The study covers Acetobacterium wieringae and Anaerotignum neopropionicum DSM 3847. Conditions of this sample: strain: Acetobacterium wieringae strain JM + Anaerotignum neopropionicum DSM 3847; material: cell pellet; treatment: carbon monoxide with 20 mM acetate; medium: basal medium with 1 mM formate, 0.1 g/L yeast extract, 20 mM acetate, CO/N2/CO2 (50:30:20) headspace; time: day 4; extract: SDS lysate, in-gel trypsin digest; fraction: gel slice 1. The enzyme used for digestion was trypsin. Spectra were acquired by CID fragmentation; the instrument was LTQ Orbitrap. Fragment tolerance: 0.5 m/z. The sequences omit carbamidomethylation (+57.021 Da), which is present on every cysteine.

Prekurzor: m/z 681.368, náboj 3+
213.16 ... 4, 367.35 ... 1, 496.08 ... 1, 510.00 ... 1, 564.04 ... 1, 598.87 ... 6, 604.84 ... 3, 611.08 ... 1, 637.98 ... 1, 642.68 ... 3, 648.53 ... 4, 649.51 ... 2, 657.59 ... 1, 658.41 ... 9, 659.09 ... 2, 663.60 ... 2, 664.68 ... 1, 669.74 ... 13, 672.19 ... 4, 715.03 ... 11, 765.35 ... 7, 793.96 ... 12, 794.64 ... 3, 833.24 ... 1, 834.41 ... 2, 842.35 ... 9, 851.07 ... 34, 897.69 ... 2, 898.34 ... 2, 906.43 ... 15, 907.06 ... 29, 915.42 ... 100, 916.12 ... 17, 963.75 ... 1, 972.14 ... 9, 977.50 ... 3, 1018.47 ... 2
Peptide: VLENGTINTNLNNKEQLK
Confidence: fairly confident
PTMs: none; Chemical formula: C86H148N26O31; Theoretical neutral mass: 2041.0804 Da; Explained intensity: 67%; Bonds covered: 7 of 17; Species: Acetobacterium wieringae; Observed mass: 2041.082 Da
Fragment matches: 658.41 [y(11)²⁺] | 715.03 [y(12)²⁺] | 765.35 [y(13)²⁺] | 793.96 [y(14)²⁺] | 851.07 [y(15)²⁺] | 915.42 [y(16)²⁺] | 972.14 [y(17)²⁺] | 648.53 [y(17)³⁺] | 213.16 [b(2)] | 906.43 [y(16)-H2O²⁺] | 842.35 [y(15)-H2O²⁺ or y(15)-NH3²⁺]